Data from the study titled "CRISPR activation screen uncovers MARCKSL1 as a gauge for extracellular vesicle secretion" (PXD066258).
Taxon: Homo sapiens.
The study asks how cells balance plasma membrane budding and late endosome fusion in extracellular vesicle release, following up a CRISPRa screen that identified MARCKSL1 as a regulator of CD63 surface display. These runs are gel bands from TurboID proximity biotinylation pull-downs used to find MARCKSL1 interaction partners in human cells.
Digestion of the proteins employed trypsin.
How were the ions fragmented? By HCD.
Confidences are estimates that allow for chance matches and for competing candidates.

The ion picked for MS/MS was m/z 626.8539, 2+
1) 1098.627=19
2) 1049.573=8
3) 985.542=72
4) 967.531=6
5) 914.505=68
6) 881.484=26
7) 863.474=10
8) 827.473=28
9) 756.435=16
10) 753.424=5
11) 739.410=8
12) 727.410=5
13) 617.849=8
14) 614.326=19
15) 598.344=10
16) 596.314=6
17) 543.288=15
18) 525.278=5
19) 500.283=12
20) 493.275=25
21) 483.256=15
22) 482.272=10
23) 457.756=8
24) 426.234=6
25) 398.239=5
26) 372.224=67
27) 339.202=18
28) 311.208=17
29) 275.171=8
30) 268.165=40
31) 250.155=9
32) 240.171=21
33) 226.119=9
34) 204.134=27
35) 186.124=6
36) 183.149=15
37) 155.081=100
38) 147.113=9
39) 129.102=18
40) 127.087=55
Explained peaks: 147.113 y1 +K, 204.134 y2 +G, 275.171 y3 +A, 372.224 y4 +P, 500.283 y5 +Q, 756.435 y7 +QK, 827.473 y8 +A, 914.505 y9 +S, 457.756 y9 2+, 985.542 y10 +A, 493.275 y10 2+, 1098.627 y11 +I, 598.344 y12 2+ +P, 155.081 b2 +GP, 268.165 b3 +I, 339.202 b4 +A, 426.234 b5 +S, 753.424 b8 +AQK, 881.484 b9 +Q, 1049.573 b11 +PA, 129.102 y1-H2O, 186.124 y2-H2O, 483.256 y5-NH3, 739.410 y7-NH3, 967.531 y10-H2O, 250.155 b3-H2O, 863.474 b9-H2O, 127.087 a2, 240.171 a3, 311.208 a4, 398.239 a5, 617.849 precursor-H2O 2+, 226.119 int QP, 482.272 int QKQP
Peptide: GPIASAQKQPAGK (0.99)
PTMs: none; Error: -0.2 ppm; Matched intensity: 92%; Backbone bonds with an ion: 11 of 12; Order taken from the database: Q7-K8